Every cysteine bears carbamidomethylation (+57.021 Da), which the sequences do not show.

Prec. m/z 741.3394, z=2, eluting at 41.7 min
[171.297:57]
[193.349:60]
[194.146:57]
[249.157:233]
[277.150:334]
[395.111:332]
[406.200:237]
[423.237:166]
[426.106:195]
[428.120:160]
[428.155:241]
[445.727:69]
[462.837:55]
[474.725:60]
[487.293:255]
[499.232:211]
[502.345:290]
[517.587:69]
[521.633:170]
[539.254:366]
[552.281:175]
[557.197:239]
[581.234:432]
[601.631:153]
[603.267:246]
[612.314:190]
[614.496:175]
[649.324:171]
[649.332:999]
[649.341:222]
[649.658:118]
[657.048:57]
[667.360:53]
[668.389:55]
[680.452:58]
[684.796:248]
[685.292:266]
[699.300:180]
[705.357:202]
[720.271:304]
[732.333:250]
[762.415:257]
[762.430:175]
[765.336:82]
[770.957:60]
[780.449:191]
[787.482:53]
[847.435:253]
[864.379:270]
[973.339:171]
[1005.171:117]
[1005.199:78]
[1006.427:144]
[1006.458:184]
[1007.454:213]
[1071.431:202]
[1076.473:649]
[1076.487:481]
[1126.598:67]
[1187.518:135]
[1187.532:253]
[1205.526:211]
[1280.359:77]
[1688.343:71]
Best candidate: LYEAY[+79.9663]LPETFR 99%
PTMs: phosphorylation on Y5
Calculated monoisotopic mass: 1480.6639 Da
Source protein: Stromal membrane-associated protein 2 (SMAP2, Q8WU79)
Location: 92-102
Taxon: Homo sapiens
Precursor neutral mass: 1480.664 Da
Peak assignments: 249.157: a2, 277.150: b2, 406.200: b3, 423.237: y3, 552.281: y4, 603.267: y9²⁺, 649.332: y5, 684.796: y10²⁺, 685.292: y10²⁺ M+1, 720.271: b5, 732.333: precursor-H2O²⁺, 762.415: y6, 1076.487: y8, 1187.518: y9-H2O, 1205.526: y9

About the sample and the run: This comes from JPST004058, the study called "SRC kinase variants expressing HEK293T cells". Sample: Homo sapiens. HEK293T cells expressing GFP-fused SRC kinase domain variants were compared with GFP-only control cells. Phosphopeptides were enriched and analysed by phosphoproteomics to study the effects of the variants. Recorded for this sample: strain: HEK293T; material: cell lysate; extract: TiO2 phosphopeptide enrichment. For digestion, trypsin was used.